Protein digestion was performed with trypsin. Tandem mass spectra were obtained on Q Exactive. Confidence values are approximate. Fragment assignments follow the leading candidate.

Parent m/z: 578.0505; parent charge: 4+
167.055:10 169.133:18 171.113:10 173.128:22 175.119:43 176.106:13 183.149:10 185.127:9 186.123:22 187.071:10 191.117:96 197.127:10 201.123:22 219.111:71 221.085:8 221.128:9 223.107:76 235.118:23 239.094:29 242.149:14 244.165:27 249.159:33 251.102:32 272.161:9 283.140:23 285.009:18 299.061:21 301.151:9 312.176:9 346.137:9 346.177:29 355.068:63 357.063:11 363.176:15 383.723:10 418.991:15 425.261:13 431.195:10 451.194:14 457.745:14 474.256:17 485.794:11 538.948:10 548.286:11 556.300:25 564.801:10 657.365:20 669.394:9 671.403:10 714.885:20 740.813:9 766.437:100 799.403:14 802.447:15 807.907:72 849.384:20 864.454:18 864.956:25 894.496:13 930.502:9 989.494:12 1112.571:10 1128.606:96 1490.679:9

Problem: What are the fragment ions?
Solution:
- 171.113: int IG
- 173.128: int LS-CO
- 175.119: y1
- 185.127: int AL
- 186.123: int GK
- 187.071: int GE
- 191.117: a2
- 201.123: int LS
- 219.111: b2
- 223.107: int SY-CO
- 235.118: int PH
- 251.102: int SY
- 272.161: int ALS
- 301.151: int DGK
- 312.176: y2
- 363.176: int PHQ
- 383.723: y6^2
- 425.261: y3
- 538.948: y14^3
- 556.300: y4
- 564.801: y9^2
- 657.365: y11^2
- 669.394: y5
- 714.885: y12^2
- 766.437: y6
- 799.403: y14-NH3^2
- 807.907: y14^2
- 864.454: y15^2
- 864.956: y15^2 iso1
- 894.496: y7
- 989.494: y17^2
- 1128.606: y9

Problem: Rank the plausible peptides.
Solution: FALSYIGEDGKPHQPIMIHR (0.99)

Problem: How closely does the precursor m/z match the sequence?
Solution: -2.5 ppm, based on a calculated m/z of 578.0519.